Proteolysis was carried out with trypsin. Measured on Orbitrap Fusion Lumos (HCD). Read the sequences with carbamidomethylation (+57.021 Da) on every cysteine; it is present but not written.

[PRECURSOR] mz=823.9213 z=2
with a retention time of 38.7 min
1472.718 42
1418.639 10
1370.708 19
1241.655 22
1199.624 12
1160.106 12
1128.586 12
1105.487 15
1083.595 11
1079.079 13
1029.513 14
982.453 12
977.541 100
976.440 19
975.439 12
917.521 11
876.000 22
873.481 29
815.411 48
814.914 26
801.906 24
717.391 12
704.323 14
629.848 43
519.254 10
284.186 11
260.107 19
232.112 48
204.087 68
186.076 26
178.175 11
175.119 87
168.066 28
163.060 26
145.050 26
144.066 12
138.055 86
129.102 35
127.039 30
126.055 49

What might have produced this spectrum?
CVEGTARGVVVATGDR
Conf.: almost certain
Other candidates: none close

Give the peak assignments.
175.12 [y1], 232.11 [a2], 260.11 [b2], 519.25 [y5], 629.85 [y13^2+], 717.39 [y7], 814.91 [precursor-H2O^2+], 815.41 [precursor-NH3^2+], 873.48 [y9], 1029.51 [b10], 1083.60 [y11-NH3], 1128.59 [b11], 1199.62 [b12], 1241.66 [y13-NH3], 1370.71 [y14-NH3], 1472.72 [b15]

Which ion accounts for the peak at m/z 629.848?
The ion y13^2+ gives the peak at m/z 629.848; it corresponds to the last 13 residues (GTARGVVVATGDR), charge 2+.

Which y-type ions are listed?
y1, y5, y7, y9 and y13.

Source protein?
Sodium/potassium-transporting ATPase subunit alpha-3 (ATP1A3, P13637, Homo sapiens), residues 239 to 254 (shared; other genes: 2).

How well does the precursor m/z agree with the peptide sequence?
From the calculated m/z, 823.9176, an error of +4.5 ppm follows.